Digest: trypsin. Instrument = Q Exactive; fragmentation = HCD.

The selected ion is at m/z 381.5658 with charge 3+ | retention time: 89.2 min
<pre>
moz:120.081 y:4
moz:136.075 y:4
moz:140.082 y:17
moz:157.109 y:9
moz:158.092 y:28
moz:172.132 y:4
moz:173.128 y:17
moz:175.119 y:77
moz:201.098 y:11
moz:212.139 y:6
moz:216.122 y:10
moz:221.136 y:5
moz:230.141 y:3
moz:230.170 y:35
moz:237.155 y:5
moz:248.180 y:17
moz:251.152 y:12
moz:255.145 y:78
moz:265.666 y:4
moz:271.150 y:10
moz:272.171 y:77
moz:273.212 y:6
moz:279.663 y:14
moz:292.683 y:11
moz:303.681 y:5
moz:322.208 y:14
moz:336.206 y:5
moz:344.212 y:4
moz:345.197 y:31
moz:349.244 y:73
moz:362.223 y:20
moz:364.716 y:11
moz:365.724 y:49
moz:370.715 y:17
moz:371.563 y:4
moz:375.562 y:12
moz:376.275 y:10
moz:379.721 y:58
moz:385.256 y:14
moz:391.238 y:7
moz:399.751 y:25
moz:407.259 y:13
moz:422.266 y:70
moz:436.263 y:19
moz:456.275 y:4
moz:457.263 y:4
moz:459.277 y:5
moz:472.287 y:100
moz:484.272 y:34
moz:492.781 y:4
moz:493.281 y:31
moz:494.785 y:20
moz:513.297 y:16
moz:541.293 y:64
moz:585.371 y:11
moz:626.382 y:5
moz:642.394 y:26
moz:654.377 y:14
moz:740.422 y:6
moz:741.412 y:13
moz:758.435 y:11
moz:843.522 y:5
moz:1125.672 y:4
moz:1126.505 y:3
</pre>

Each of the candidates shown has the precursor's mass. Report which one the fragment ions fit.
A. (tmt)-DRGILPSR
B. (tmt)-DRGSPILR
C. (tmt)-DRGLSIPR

Answer: C, (tmt)-DRGLSIPR. Match counts for b and y ions: 9 for A, 7 for B and 14 for C.

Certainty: 99%
Peak labels: y1-H2O (157.109) | y1-NH3 (158.092) | y1 (175.119) | whole tag (230.170) | b2++ (251.152) | y2-NH3 (255.145) | b3-NH3++ (271.150) | y2 (272.171) | b3++ (279.663) | b4++ (336.206) | b1 (345.197) | b5-H2O++ (370.715) | parent-H2O+++ (375.562) | b5++ (379.721) | y3 (385.256) | y7-NH3++ (391.238) | y7++ (399.751) | b6++ (436.263) | y4 (472.287) | b2-NH3 (484.272) | b3-NH3 (541.293) | y5 (585.371) | y6 (642.394) | b4-NH3 (654.377) | b5-H2O (740.422) | b5-NH3 (741.412) | b5 (758.435)